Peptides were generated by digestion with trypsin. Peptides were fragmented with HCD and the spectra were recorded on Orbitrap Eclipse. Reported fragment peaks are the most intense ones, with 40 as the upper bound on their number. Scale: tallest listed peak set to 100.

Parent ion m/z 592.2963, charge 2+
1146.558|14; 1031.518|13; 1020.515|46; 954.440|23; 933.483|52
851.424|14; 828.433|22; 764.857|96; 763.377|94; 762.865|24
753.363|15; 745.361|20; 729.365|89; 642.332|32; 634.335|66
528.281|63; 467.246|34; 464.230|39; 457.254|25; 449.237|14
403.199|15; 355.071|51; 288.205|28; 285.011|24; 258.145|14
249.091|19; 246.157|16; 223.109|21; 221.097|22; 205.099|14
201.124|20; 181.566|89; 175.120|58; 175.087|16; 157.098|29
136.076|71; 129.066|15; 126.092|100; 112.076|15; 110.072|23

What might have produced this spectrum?
YSK[+42.0106]EK[+42.0106]SMAR, fairly confident, 90%

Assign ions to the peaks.
175.120 → y1
246.157 → y2
464.230 → y4
634.335 → y5
763.377 → y6
933.483 → y7
467.246 → y7++
1020.515 → y8
745.361 → y6-H2O
403.199 → b3-H2O
223.109 → a2
126.092 → imm. K(ac)-NH3
136.076 → imm. Y

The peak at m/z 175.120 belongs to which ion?
Peak at m/z 175.120, assigned y1: the last residue (R), charge 1+.